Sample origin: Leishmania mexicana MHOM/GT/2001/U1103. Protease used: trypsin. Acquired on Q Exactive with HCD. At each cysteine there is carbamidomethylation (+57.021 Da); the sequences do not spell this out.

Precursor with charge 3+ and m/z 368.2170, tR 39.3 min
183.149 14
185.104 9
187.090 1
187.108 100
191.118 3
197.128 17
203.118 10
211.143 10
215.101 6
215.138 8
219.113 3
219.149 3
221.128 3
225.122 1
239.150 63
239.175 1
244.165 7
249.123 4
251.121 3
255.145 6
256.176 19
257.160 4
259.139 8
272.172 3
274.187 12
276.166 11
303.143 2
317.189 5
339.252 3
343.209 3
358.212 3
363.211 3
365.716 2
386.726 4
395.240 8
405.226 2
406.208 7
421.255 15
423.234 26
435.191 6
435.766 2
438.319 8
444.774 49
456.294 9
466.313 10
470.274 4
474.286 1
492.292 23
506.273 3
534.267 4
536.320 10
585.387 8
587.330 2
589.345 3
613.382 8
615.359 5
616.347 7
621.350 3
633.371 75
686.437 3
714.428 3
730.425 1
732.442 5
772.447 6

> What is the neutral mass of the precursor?
In daltons, 1101.629, from (m/z − 1.00728) × 3.

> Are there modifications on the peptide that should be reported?
None.

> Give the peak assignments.
183.149 -> internal-PI-28, 187.108 -> a2, 203.118 -> y3-18^2, 211.143 -> internal-PI, 215.101 -> b2, 221.128 -> internal-FT-28, 249.123 -> internal-FT, 256.176 -> internal-VR, 259.139 -> y2-17, 276.166 -> y2, 317.189 -> y5^2, 358.212 -> internal-PIF, 386.726 -> y6-17^2, 395.240 -> y6^2, 405.226 -> y3-18, 406.208 -> y3-17, 423.234 -> y3, 435.766 -> y7-18^2, 444.774 -> y7^2, 466.313 -> internal-VRPI, 470.274 -> b4, 536.320 -> y4, 615.359 -> y5-18, 616.347 -> y5-17, 633.371 -> y5, 772.447 -> y6-17

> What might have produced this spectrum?
DVVRPIFTR [very strong, 99%]